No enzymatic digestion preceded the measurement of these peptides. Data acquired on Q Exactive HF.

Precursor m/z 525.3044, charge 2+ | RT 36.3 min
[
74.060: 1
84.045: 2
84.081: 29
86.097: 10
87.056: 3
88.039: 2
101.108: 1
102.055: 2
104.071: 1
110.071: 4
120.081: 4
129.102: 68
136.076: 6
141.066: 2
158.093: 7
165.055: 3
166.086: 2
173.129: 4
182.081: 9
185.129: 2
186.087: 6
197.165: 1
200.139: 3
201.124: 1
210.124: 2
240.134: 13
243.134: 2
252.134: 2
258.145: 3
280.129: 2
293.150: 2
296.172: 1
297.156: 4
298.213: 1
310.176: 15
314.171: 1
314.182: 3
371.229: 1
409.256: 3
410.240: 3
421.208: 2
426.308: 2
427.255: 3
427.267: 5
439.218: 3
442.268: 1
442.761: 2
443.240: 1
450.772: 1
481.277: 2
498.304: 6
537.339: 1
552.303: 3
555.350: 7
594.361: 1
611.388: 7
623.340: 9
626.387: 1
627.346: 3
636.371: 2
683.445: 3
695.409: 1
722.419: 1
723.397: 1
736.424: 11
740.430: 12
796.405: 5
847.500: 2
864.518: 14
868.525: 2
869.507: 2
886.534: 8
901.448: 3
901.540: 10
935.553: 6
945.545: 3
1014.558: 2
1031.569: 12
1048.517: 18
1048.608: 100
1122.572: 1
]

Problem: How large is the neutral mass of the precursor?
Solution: 1048.594 Da [(m/z − 1.00728) × 2].

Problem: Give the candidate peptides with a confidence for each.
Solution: NAKLALEKY (confident, 99%)

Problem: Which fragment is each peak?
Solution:
84.05 E-18 immonium
84.08 K-17 immonium
86.10 L/I immonium
87.06 a1
101.11 K immonium
102.06 E immonium
136.08 Y immonium
158.09 a2
182.08 y1
186.09 b2
293.15 y2-17
296.17 b3-18
297.16 b3-17
298.21 int LAL
310.18 y2
314.17 int ALE
314.18 b3
371.23 int LEK
409.26 b4-18
410.24 b4-17
421.21 y3-18
426.31 int KLAL
427.26 int LALE
427.27 b4
439.22 y3
442.27 int ALEK
481.28 b5-17
498.30 b5
552.30 y4
594.36 b6-17
611.39 b6
623.34 y5
722.42 b7-18
723.40 b7-17
736.42 y6
740.43 b7
847.50 y7-17
864.52 y7
868.53 b8
935.55 y8